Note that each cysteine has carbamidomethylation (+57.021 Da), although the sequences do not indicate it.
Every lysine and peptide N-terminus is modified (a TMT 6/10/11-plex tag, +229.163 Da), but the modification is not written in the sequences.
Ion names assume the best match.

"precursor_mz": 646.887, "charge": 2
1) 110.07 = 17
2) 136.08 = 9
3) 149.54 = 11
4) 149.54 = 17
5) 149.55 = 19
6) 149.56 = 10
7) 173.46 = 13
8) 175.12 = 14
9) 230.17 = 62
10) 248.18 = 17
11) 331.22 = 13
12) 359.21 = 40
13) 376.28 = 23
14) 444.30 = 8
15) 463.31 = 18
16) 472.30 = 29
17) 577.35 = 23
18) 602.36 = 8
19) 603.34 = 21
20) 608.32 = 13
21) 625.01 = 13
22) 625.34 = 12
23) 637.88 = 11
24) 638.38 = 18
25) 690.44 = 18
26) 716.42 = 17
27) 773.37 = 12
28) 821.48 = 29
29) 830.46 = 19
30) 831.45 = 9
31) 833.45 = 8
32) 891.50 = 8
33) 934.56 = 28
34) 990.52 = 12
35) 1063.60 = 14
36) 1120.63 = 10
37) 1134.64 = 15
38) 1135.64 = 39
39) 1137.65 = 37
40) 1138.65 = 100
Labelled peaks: 376.28 -> y1+; 463.31 -> y2+; 577.35 -> y3+; 690.44 -> y4+; 821.48 -> y5+; 934.56 -> y6+; 359.21 -> b1+; 472.30 -> b2+; 603.34 -> b3+; 716.42 -> b4+; 830.46 -> b5+; 331.22 -> a1+; 444.30 -> a2+; 637.88 -> parent-H2O++; 230.17 -> whole tag
Peptide candidates: {"EIMLNSK": "almost certain"}
Monoisotopic mass: 1291.7576 Da
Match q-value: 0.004
Termini: one end was not made by the enzyme
Order taken from the database: none

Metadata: In terms of species, the sample is from Homo sapiens. Conditions of this sample: material: sperm from semen; clinical group: normal. Proteolytic enzyme: trypsin. The measurements used Orbitrap Fusion as the mass spectrometer and HCD for fragmentation.